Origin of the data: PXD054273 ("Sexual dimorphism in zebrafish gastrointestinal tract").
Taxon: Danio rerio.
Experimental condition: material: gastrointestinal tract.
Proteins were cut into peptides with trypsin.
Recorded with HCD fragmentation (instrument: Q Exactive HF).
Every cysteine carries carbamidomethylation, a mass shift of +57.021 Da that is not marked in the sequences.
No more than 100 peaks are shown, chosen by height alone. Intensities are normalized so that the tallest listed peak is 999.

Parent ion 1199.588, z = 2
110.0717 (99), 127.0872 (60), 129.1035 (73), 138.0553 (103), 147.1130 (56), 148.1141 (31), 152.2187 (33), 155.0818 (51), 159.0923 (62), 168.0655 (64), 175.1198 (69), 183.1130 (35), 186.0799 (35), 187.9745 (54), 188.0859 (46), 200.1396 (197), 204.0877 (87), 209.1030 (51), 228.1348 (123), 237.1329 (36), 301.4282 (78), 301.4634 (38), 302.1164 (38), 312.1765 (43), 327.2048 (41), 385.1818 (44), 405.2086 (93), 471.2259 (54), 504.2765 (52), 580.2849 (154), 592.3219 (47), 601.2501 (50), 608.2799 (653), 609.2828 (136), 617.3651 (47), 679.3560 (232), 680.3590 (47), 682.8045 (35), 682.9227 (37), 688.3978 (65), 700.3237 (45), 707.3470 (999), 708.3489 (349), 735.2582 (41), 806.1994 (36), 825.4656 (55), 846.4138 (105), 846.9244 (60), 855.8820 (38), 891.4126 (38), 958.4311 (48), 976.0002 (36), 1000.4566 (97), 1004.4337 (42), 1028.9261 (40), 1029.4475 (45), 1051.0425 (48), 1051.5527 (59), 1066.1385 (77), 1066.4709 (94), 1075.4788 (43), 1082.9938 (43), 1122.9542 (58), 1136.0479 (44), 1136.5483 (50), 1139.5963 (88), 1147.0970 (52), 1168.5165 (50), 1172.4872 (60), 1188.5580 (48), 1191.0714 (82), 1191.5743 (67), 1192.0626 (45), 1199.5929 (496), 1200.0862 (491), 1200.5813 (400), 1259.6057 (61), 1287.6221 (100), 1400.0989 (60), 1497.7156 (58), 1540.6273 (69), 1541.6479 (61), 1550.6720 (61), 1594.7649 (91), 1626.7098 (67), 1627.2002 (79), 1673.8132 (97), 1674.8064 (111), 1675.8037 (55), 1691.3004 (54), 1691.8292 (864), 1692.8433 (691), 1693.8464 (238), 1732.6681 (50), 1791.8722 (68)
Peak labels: 110.0717 = immonium H, 127.0872 = internal PG-CO, 129.1035 = y1-H2O, 147.1130 = y1, 155.0818 = internal PG, 159.0923 = immonium W, 209.1030 = internal AH, 228.1348 = internal GVA, 237.1329 = internal HV, 405.2086 = y4, 471.2259 = b6, 504.2765 = y5, 580.2849 = a7, 608.2799 = b7, 609.2828 = b7 isotope, 617.3651 = y6, 679.3560 = a8, 680.3590 = a8 isotope, 688.3978 = y7, 707.3470 = b8, 708.3489 = b8 isotope, 825.4656 = y8, 846.4138 = y15^2+, 855.8820 = b16^2+, 891.4126 = b17^2+, 1139.5963 = y10, 1191.0714 = precursor-NH3^2+, 1191.5743 = precursor-NH3^2+ isotope, 1199.5929 = precursor^2+, 1200.0862 = precursor^2+ isotope, 1200.5813 = precursor^2+ 2nd isotope, 1497.7156 = y13, 1594.7649 = y14, 1673.8132 = y15-H2O, 1674.8064 = y15-NH3, 1675.8037 = y15-NH3 isotope, 1691.8292 = y15, 1692.8433 = y15 isotope, 1693.8464 = y15 2nd isotope
Match: DAGGVAHVPPGWDQWHALVGNSK
Confidence: 99%
PTMs: none | Calculated monoisotopic mass: 2397.1614 Da | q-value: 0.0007 | Protein: N-acetylglucosamine-6-sulfatase (gnsb, A0A0R4IMG2) | Protein positions: 143-165 | Protein's organism: Danio rerio | Measured neutral mass: 2397.161 Da | Residues whose order the peaks leave open: D1-A6, G11-D13, Q14-W15, G20-S22